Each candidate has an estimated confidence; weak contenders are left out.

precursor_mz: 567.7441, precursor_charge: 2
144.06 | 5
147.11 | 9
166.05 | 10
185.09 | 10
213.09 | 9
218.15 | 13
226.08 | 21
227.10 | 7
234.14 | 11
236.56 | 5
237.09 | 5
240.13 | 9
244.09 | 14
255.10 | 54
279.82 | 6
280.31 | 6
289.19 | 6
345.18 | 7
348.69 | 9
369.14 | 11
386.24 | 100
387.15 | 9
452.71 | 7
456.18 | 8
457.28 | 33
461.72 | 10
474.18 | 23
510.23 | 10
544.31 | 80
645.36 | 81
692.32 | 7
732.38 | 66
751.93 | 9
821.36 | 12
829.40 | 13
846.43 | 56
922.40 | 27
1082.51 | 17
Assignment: DPTEDDVESK
Match confidence: 90%
Modified residues: none | Molecular formula: C45H71N11O23 | Mass error: +1.1 ppm | Intensity explained: 13% | Cleavages seen: 6 of 9 | Protein match: Transcriptional repressor p66-alpha (GATAD2A, Q86YP4) | Residues: 18-27 | Taxon: Homo sapiens | Precursor neutral mass: 1133.474 Da | Residues the ladder does not order: D5-E8
Fragment ions: 147.11 (y1), 185.09 (a2), 213.09 (b2), 234.14 (y2), 345.18 (y3-H2O), 510.23 (y9^2), 692.32 (y6), 821.36 (y7), 922.40 (y8)

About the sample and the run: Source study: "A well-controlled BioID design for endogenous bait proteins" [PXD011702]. The specimen is from Homo sapiens. The sample: strain: HCT116; material: cells; treatment: doxorubicin and biotin; dose: doxorubicin 1 µM; biotin 50 µM; time: 24 h; medium: McCoy's 5A with dialyzed FBS; extract: streptavidin enrichment of biotinylated proteins. Proteolysis was carried out with trypsin. Acquired on Q Exactive. Where isotope peaks gave a fragment's charge, it was converted to its singly charged m/z.